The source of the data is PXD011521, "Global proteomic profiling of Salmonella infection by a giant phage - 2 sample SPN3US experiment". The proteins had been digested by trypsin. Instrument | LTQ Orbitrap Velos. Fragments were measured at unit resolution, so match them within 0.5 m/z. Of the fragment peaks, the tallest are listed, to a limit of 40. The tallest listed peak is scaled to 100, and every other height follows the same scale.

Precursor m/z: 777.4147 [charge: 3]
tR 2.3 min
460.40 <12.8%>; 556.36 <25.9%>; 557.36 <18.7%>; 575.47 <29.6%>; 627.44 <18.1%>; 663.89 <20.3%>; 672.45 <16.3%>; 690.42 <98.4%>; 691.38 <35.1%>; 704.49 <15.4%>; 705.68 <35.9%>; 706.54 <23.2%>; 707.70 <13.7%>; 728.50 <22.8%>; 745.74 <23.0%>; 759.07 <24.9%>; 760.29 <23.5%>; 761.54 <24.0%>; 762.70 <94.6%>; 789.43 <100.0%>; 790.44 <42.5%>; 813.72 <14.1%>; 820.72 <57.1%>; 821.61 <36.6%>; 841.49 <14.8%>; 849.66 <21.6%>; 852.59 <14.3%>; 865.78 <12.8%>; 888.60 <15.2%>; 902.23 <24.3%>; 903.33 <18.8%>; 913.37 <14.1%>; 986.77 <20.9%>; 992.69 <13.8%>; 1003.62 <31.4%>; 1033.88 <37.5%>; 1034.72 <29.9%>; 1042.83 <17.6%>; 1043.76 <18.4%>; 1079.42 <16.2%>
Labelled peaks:
460.40: y4
556.36: b5
575.47: y5
627.44: b6
690.42: y6
691.38: y6 M+1
728.50: b7
745.74: y13++
762.70: b14-H2O++
789.43: y7
790.44: y7 M+1
820.72: b15++
841.49: b8
852.59: y15++
986.77: b18++
1003.62: y9
ID: LTDLIATLEQ(+0.98)EVTLVDDTLAR (confidence 0.55); or LTDLIATLEQEVTLVDDTLAR isolated at M+1 (confidence 0.40)
A deamidated peptide is hard to tell from a heavier isotope of the unmodified one.
Observed mass: 2329.222 Da